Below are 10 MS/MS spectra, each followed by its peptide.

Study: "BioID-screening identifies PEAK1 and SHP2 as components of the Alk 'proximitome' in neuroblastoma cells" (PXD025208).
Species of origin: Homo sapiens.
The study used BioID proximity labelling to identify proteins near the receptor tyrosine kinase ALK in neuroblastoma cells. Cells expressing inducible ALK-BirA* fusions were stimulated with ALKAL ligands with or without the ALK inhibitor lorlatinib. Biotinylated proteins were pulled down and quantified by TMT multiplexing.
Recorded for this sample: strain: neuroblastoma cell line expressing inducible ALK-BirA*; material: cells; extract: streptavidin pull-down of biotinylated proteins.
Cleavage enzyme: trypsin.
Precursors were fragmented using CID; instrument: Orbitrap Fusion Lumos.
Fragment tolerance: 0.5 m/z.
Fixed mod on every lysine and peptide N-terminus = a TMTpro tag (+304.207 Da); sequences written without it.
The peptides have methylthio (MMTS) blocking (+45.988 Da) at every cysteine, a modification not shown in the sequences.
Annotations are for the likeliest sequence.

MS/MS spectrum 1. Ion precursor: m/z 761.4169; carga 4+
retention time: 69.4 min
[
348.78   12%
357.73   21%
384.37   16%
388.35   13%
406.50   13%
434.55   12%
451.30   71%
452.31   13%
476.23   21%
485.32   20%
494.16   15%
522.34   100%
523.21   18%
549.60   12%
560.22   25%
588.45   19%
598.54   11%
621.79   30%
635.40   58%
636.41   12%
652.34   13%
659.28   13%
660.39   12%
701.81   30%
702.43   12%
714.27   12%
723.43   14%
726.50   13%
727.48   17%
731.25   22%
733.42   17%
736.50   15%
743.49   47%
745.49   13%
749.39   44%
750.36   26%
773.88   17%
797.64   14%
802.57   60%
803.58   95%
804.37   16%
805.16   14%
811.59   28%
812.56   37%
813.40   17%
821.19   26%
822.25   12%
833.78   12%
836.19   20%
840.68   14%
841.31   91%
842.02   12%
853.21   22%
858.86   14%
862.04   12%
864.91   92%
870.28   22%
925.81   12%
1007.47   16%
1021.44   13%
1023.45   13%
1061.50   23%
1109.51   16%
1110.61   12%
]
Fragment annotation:
m/z 522.34: y2
m/z 451.30: y1
m/z 802.57: b12 2+
m/z 635.40: y3
m/z 701.81: b10 2+
m/z 821.19: y10 2+
m/z 523.21: y2 13C
m/z 452.31: y1 13C
m/z 745.49: y5-H2O
m/z 636.41: y3 13C
m/z 598.54: y6 2+
Assignment: TCTTVAFTQVNSEDKGALAK
ID confidence: fairly confident

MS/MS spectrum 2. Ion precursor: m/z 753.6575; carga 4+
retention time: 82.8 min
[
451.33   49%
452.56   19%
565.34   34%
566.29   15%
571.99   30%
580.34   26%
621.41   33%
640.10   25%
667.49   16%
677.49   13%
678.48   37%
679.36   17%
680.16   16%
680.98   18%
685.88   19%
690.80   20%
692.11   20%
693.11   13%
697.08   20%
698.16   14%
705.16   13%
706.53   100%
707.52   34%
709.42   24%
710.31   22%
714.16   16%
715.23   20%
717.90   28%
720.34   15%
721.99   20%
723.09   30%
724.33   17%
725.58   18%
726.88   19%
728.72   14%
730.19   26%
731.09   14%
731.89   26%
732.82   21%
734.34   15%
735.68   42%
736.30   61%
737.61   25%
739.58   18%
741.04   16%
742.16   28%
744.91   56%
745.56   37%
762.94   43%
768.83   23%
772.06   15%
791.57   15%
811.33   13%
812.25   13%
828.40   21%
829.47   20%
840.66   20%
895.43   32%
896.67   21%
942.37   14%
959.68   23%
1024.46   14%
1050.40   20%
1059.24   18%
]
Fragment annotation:
m/z 451.33: y1
m/z 895.43: y5
m/z 580.34: y2
m/z 709.42: y3
m/z 959.68: b11 2+
m/z 685.88: b9 2+
m/z 1059.24: b13 2+
Assignment: TFFEELAVEDKQAGEEEK
ID confidence: fairly confident

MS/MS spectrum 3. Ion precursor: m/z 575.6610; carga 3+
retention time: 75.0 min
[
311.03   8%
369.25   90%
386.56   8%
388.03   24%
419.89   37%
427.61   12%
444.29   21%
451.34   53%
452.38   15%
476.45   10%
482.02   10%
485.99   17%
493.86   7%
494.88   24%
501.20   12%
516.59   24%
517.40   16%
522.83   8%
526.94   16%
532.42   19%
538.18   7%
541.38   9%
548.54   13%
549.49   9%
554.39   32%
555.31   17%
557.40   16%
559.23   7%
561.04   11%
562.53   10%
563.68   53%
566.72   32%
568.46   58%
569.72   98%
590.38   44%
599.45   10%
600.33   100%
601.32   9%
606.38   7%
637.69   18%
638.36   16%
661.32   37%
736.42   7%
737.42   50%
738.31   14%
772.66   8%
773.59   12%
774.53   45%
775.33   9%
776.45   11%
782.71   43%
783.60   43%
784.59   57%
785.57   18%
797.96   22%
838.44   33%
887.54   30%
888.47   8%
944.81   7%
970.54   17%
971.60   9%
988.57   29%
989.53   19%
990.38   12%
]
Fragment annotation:
m/z 600.33: y2
m/z 569.72: precursor-H2O 3+
m/z 369.25: y3 2+
m/z 568.46: y7 2+
m/z 451.34: y1
m/z 563.68: b8 2+
m/z 737.42: y3
m/z 774.53: b5
m/z 590.38: b3
m/z 661.32: b4
m/z 419.89: y4 2+
m/z 838.44: y4
m/z 554.39: b8-H2O 2+
m/z 887.54: b6
m/z 988.57: b7
m/z 388.03: b5 2+
m/z 494.88: b7 2+
m/z 444.29: b6 2+
m/z 989.53: b7 13C
m/z 485.99: b7-H2O 2+
m/z 452.38: y1 13C
m/z 738.31: y3 13C
m/z 476.45: y5 2+
m/z 601.32: y2 13C
m/z 775.33: b5 13C
m/z 888.47: b6 13C
m/z 559.23: y7-H2O 2+
Assignment: AVDALLTHCK
ID confidence: confident

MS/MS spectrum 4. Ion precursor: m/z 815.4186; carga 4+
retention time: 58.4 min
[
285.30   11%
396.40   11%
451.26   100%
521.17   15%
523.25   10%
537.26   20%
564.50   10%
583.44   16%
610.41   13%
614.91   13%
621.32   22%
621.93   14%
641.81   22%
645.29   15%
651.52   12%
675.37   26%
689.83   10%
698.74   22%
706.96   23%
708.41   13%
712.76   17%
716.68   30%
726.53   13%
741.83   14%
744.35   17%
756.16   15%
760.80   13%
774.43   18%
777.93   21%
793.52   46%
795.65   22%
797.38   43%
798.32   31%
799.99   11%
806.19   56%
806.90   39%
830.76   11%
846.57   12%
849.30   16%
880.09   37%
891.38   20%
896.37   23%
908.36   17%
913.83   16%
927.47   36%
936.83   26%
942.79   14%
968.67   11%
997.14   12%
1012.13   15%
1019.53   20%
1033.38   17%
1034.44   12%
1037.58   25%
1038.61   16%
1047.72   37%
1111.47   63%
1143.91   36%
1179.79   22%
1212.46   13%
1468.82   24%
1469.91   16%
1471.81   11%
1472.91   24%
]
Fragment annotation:
m/z 451.26: y1
m/z 1111.47: b21 2+
m/z 1047.72: b20 2+
m/z 1037.58: y7
m/z 621.32: y3
m/z 1019.53: y7-H2O
m/z 1038.61: y7 13C
m/z 583.44: y8 2+
m/z 521.17: b8 2+
m/z 1012.13: b19 2+
m/z 564.50: y2
m/z 689.83: b11 2+ or y11 2+
Assignment: VVHASGDASYSAGDSGDAAAQPAFTGIK
ID confidence: fairly confident

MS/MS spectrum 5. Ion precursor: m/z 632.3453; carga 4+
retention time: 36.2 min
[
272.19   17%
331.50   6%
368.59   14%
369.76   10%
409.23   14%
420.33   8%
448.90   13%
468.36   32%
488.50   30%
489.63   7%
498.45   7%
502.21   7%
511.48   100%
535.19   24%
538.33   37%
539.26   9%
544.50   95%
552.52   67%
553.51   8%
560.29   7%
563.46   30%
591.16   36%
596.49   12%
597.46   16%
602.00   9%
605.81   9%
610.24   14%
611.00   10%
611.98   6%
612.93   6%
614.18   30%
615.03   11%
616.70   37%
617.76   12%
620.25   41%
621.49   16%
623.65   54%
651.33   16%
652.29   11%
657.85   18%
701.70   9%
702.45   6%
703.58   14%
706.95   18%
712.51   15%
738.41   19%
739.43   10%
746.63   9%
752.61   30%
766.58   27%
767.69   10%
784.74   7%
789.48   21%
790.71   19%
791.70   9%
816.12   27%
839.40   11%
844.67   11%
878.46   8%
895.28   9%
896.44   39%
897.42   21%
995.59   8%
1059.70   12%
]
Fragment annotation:
m/z 511.48: b8 3+
m/z 544.50: b9 3+
m/z 552.52: b4 2+
m/z 620.25: y11 2+
m/z 896.44: y8
m/z 538.33: y4
m/z 752.61: b15 3+
m/z 488.50: b3 2+
m/z 766.58: b8 2+
m/z 816.12: b9 2+
m/z 897.42: y8 13C
m/z 738.41: y6
m/z 706.95: b14 3+
m/z 272.19: y2
m/z 651.33: y5
m/z 597.46: y16 3+ or b11 3+
m/z 712.51: y13 2+
m/z 409.23: y3
m/z 448.90: y8 2+
m/z 1059.70: b14 2+
m/z 844.67: b10 2+
m/z 839.40: y7
m/z 739.43: y6 13C
m/z 539.26: y4 13C
m/z 895.28: b11 2+ or y16 2+
m/z 995.59: y9
m/z 878.46: y8-H2O
m/z 498.45: y9 2+
Assignment: KTHQPSDEVGTSIEHPR
ID confidence: confident

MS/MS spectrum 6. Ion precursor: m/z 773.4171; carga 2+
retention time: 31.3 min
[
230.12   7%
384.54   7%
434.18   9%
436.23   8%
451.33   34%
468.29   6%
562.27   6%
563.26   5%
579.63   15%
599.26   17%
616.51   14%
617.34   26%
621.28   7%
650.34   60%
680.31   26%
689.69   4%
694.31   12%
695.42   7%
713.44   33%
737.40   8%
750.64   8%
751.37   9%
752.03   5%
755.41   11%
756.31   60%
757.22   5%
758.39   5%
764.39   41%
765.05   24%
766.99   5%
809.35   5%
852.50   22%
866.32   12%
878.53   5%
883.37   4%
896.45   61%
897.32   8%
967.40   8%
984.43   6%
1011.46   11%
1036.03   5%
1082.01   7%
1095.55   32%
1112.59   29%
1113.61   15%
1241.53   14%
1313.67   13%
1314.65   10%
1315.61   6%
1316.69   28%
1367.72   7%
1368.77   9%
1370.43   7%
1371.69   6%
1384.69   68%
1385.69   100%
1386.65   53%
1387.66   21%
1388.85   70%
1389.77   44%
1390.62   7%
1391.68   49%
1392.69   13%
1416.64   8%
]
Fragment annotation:
m/z 896.45: y5
m/z 650.34: b3
m/z 764.39: precursor-H2O 2+
m/z 451.33: y1
m/z 1095.55: b7
m/z 1112.59: y7
m/z 680.31: y3
m/z 1113.61: y7 13C
m/z 866.32: b5
m/z 1011.46: y6
m/z 434.18: b1
m/z 967.40: b6
m/z 897.32: y5 13C
m/z 737.40: b4
m/z 562.27: y2-NH3
m/z 809.35: y4
m/z 878.53: y5-H2O
Assignment: ETDSETQK
ID confidence: confident

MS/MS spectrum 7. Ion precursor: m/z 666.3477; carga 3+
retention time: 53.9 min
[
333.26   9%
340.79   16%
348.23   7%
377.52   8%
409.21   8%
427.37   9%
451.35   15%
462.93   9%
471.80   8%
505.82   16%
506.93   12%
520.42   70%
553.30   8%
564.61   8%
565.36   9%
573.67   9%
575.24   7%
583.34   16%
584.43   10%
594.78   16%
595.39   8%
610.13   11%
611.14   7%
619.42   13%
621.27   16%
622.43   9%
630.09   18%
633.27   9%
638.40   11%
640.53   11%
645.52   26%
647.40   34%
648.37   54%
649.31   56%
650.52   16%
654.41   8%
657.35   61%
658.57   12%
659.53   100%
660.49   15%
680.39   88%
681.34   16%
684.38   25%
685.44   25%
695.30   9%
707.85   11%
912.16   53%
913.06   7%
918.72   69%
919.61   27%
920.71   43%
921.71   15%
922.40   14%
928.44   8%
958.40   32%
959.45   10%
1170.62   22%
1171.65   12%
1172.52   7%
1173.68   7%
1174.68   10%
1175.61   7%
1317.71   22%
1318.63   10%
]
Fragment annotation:
m/z 659.53: b9 2+
m/z 680.39: y6
m/z 520.42: b7 2+
m/z 657.35: b3
m/z 912.16: b14 2+
m/z 958.40: y8
m/z 1317.71: b9
m/z 1170.62: b8-H2O
m/z 583.34: y5
m/z 681.34: y6 13C
m/z 594.78: b8 2+
m/z 340.79: y6 2+
m/z 1171.65: b8-H2O 13C
m/z 707.85: b10 2+
m/z 1318.63: b9 13C
m/z 959.45: y8 13C
m/z 462.93: b6 2+
m/z 565.36: y5-H2O
m/z 427.37: b5 2+
Assignment: RPVPVADCEPPPVDR
ID confidence: confident

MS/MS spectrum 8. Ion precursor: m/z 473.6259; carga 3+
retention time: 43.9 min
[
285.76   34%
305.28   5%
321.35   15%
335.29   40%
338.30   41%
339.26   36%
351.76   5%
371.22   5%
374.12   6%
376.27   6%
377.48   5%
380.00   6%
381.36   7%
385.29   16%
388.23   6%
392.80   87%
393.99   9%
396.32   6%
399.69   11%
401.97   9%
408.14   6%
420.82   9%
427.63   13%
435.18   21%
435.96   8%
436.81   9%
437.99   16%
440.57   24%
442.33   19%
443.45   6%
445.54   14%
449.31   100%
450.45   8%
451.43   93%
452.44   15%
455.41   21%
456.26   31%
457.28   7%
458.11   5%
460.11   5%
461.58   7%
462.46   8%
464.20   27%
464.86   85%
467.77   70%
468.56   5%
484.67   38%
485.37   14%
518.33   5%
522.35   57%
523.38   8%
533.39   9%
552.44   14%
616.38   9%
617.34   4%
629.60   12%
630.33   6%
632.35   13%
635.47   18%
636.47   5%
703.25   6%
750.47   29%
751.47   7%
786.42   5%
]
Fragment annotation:
m/z 449.31: b5 2+
m/z 451.43: y1
m/z 392.80: b4 2+
m/z 467.77: precursor-H2O 3+
m/z 522.35: y2
m/z 335.29: b3 2+
m/z 484.67: b6 2+
m/z 285.76: b2 2+
m/z 750.47: y4
m/z 442.33: b1
m/z 635.47: y3
m/z 452.44: y1 13C
m/z 552.44: b2-H2O
m/z 523.38: y2 13C
m/z 751.47: y4 13C
m/z 443.45: b1 13C
m/z 636.47: y3 13C
Assignment: HQVDLAK
ID confidence: confident

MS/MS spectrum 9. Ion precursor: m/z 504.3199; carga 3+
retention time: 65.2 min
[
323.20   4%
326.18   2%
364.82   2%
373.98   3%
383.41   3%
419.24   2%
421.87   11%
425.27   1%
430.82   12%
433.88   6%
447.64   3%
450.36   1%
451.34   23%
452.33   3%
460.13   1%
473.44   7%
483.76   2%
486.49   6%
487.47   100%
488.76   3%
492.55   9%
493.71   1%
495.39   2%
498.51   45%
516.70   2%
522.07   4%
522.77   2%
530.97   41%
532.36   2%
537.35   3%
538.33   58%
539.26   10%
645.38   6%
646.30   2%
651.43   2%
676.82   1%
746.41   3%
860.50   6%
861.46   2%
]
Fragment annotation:
m/z 487.47: b6 2+
m/z 538.33: y2
m/z 498.51: precursor-H2O 3+
m/z 530.97: b7 2+
m/z 451.34: y1
m/z 430.82: b5 2+
m/z 421.87: b5-H2O 2+
m/z 539.26: y2 13C
m/z 645.38: b3
m/z 433.88: y5 2+
m/z 860.50: b5
m/z 452.33: y1 13C
m/z 383.41: y4 2+
m/z 746.41: b4
m/z 532.36: b2
m/z 651.43: y3
m/z 861.46: b5 13C
m/z 419.24: b1
m/z 646.30: b3 13C
Assignment: NIITNLSK
ID confidence: confident

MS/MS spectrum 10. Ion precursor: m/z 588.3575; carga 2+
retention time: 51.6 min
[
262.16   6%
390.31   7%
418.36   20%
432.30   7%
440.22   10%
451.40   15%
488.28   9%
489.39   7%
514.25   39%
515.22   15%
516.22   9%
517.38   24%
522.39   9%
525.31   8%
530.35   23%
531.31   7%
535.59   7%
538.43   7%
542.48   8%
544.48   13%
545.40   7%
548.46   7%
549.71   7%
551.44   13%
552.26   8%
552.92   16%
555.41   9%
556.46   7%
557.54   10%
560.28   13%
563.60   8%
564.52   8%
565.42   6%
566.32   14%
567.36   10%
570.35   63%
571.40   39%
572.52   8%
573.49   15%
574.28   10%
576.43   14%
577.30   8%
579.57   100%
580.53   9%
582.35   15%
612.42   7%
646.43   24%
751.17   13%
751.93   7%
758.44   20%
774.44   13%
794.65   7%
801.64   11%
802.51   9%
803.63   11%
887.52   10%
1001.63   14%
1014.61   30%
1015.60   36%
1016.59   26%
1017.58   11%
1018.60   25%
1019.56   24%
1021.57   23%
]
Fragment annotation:
m/z 579.57: precursor-H2O 2+
m/z 517.38: b2
m/z 646.43: b3
m/z 530.35: y4
m/z 418.36: b1
m/z 758.44: y6
m/z 1001.63: b6
m/z 774.44: b4
m/z 887.52: b5
m/z 531.31: y4 13C
m/z 390.31: a1
Assignment: IVEQINR
ID confidence: fairly confident